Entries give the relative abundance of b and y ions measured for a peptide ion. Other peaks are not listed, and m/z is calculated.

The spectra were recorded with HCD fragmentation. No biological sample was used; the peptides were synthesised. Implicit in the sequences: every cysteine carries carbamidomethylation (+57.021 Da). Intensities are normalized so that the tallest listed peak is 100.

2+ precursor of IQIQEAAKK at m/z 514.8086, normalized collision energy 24
147.113(8) <y1>
242.150(68) <b2>
275.208(2) <y2>
346.245(2) <y3>
355.234(7) <b3>
394.237(4) <y7++>
417.282(2) <y4>
458.267(27) <y8++>
546.325(7) <y5>
612.335(2) <b5>
674.383(26) <y6>
683.372(1) <b6>
754.409(5) <b7>
787.467(100) <y7>
882.504(2) <b8>
915.526(11) <y8>

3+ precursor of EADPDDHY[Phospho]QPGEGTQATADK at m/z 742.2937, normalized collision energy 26
147.113(2) <y1>
201.087(6) <b2>
262.140(4) <y2>
316.114(7) <b3>
333.177(5) <y3>
367.688(2) <y7++>
434.225(8) <y4>
460.720(1) <y9++>
505.262(10) <y5>
512.158(1) <b8++>
537.757(100) <y11++>
576.188(9) <b9++>
624.714(1) <b10++>
633.320(9) <y6>
653.225(5) <b11++>
717.746(10) <b12++>
734.368(9) <y7>
791.389(55) <y8>
791.830(2) <y14++>
849.344(5) <y15++>
906.857(4) <y16++>
920.432(16) <y9>
955.384(58) <y17++>
977.453(16) <y10>
1012.897(33) <y18++>
1048.416(2) <y19++>
1074.506(40) <y11>
1151.368(14) <b9>

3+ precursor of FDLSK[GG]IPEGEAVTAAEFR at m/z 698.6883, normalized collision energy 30
175.119(4) <y1>
263.103(26) <b2>
322.187(14) <y2>
347.680(2) <y6++>
376.187(8) <b3>
397.214(1) <y7++>
451.230(8) <y3>
463.219(4) <b4>
522.267(30) <y4>
593.304(45) <y5>
615.804(2) <b10++>
638.812(28) <y12++>
651.322(4) <b11++>
694.352(100) <y6>
695.354(38) <y13++>
705.357(10) <b5>
793.420(29) <y7>
818.441(24) <b6>
859.939(1) <y15++>
864.457(20) <y8>
993.500(3) <y9>
1044.536(2) <b8>
1050.521(13) <y10>
1101.557(1) <b9>
1179.564(5) <y11>
1230.600(2) <b10>
1276.617(25) <y12>
1301.637(6) <b11>
1389.701(2) <y13>

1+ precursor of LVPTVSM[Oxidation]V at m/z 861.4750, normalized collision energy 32
213.160(9) <b2>
265.122(15) <y2>
310.213(3) <b3>
352.154(30) <y3>
411.260(8) <b4>
451.222(11) <y4>
510.329(4) <b5>
552.270(4) <y5>
597.361(3) <b6>
649.323(100) <y6>
744.396(3) <b7>

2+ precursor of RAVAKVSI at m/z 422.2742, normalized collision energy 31
132.102(16) <y1>
219.134(64) <y2>
263.677(4) <b5++>
313.211(39) <b6++>
318.202(2) <y3>
327.214(6) <b3>
356.727(24) <b7++>
398.251(33) <b4>
446.297(1) <y4>
526.346(100) <b5>
625.414(40) <b6>
712.446(4) <b7>

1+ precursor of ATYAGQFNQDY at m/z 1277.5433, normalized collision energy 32
173.092(18) <b2>
182.081(41) <y1>
297.108(13) <y2>
336.155(100) <b3>
425.167(31) <y3>
464.214(56) <b5>
592.273(69) <b6>
686.278(13) <y5>
739.341(54) <b7>
853.384(15) <b8>

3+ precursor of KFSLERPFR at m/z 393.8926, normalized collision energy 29
175.119(7) <y1>
288.174(5) <y4++>
322.187(1) <y2>
409.238(2) <y6++>
419.240(7) <y3>
452.754(36) <y7++>
526.288(100) <y8++>
575.341(1) <y4>